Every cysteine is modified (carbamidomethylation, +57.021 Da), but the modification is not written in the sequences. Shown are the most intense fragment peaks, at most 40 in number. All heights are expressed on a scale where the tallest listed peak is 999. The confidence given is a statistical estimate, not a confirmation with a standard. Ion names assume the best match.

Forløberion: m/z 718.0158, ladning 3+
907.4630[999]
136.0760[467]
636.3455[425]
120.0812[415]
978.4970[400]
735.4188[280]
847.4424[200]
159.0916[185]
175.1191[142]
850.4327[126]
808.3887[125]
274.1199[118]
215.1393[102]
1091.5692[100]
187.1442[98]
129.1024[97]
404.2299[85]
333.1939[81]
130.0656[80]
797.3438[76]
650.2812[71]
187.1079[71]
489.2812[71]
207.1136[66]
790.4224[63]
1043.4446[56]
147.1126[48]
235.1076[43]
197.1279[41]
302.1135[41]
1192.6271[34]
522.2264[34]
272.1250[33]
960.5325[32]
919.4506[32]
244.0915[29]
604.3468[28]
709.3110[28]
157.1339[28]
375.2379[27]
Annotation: y1 +R at 175.1191, y3 +TV at 375.2379, y4 +N at 489.2812, y5 +F at 636.3455, y6 +V at 735.4188, y7 +D at 850.4327, y8 +G at 907.4630, y9 +A at 978.4970, y10 +L at 1091.5692, y11 +T at 1192.6271, b2 +FS at 235.1076, b6 at 650.2812, b7 +F at 797.3438, b9-18 at 1043.4446, a2 at 207.1136, TL-28 internal at 187.1442, TL-18 internal at 197.1279, TL internal at 215.1393, AGD internal at 244.0915, GDV internal at 272.1250, Imm-F at 120.0812, Imm-Y at 136.0760
Candidates, best first:
1) FSEATNFYTLAGDVFNTVR (prob. 99%)
Calculated monoisotopic mass: 2151.0273 Da | Mass error: -0.8 ppm | Explained intensity: 75% | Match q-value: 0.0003 | Protein's organism: Trypanosoma brucei | Neutral mass: 2151.026 Da | Order not fixed by the main ion series: F1-S2, E3-N6, T17-V18

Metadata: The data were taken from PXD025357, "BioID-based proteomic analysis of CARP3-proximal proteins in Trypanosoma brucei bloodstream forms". In terms of species, the sample is from Trypanosoma brucei. Experimental condition: material: cells; time: bloodstream form. The digesting enzyme was trypsin. The mass spectrometer was Q Exactive. Multiply charged fragments may be listed at their singly charged m/z, since the data were charge-deconvoluted.